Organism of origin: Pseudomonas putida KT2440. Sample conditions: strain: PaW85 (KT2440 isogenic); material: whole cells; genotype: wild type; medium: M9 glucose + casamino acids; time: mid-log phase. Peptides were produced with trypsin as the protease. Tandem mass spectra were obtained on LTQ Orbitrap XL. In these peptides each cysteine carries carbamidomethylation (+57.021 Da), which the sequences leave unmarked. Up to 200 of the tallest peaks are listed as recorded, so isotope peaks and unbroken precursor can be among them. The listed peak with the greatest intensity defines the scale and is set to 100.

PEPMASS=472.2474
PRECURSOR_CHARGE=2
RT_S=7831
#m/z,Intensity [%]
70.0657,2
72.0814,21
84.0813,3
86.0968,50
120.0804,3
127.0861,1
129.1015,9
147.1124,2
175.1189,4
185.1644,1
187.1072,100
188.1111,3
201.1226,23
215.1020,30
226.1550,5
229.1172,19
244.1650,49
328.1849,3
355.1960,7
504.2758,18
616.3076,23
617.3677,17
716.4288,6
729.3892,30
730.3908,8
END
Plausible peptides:
1) DVLGWEPK, probability 99%
Mods: none; Formula: C44H66N10O13; Precursor error: -0.9 ppm; Explained intensity: 79%; From protein: GDP-mannose 4,6-dehydratase (gmd, Q88LX8); Taxon: Pseudomonas putida; Observed mass: 942.480 Da; Residues the ladder does not order: D1-V2, G4-E6
Interpreted peaks: 187.1072 a(2), 86.0968 Imm-L/I, 244.1650 y(2), 729.3892 y(6), 215.1020 b(2), 616.3076 y(5), 72.0814 Imm-V, 129.1015 y(1)-H2O, 730.3908 y(6) isotope, 355.1960 y(3)-H2O, 226.1550 y(2)-H2O, 328.1849 b(3), 188.1111 a(2) isotope, 84.0813 Imm-K-NH3, 70.0657 Imm-P, 147.1124 y(1)